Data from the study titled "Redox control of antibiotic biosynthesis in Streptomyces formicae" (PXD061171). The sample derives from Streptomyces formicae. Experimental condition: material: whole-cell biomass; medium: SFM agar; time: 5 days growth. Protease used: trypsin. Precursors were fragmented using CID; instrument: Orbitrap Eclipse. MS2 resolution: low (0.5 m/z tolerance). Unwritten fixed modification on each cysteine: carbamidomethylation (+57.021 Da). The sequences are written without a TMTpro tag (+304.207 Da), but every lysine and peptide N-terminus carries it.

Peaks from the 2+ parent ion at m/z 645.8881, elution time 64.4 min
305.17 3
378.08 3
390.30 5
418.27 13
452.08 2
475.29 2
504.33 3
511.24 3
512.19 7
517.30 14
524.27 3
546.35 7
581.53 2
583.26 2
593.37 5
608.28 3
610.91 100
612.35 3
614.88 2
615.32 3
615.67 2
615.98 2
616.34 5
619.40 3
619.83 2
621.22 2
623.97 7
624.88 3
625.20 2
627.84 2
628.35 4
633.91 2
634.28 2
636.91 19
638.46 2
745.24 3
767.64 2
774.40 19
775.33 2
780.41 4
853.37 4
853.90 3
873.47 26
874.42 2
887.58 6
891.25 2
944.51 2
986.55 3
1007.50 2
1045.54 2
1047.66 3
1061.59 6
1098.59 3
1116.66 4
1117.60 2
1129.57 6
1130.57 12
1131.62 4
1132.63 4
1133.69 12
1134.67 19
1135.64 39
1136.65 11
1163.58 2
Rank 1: IGAVELGTAR, very strong, 99%
Mass error: -0.9 ppm; Matched intensity: 28%; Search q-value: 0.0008; Organism: Streptomyces formicae; Measured neutral mass: 1289.762 Da; Order not shown by the fragments: V4-E5, T8-A9
Assignments: 517.30 is y(5), 873.47 is y(9), 418.27 is b(1), 475.29 is b(2), 546.35 is b(3), 774.40 is b(5), 887.58 is b(6), 944.51 is b(7), 1116.66 is b(9), 1098.59 is b(9)-H2O, 390.30 is a(1), 636.91 is precursor-H2O^2, 775.33 is b(5)+i, 874.42 is y(9)+i, 1117.60 is b(9)+i